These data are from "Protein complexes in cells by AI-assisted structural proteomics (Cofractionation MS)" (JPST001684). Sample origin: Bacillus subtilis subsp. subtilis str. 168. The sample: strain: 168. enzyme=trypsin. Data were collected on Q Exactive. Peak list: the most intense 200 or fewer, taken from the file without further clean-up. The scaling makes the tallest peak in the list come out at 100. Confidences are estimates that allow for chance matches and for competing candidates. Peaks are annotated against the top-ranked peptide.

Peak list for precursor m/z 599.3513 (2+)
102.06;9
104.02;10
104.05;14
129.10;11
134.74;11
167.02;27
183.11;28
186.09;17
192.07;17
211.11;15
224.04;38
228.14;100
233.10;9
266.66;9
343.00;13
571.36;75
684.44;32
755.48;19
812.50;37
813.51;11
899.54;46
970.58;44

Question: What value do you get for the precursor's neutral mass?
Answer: 1196.688 Da, calculated as (m/z − 1.00728) × 2.

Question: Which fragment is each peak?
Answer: y5 at 571.36, y6 at 684.44, y7 at 755.48, y8 at 812.50, y9 at 899.54, y10 at 970.58, b2 at 228.14, b2-NH3 at 211.11, internal NA at 186.09

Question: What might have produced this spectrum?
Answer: LNASGALPVLSR
Chance of being right: 99%

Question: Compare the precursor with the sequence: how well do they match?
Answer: By calculation the m/z is 599.3511, which means an error of +0.3 ppm.

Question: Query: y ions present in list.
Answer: y5, y6, y7, y8, y9 and y10.

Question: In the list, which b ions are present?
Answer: b2.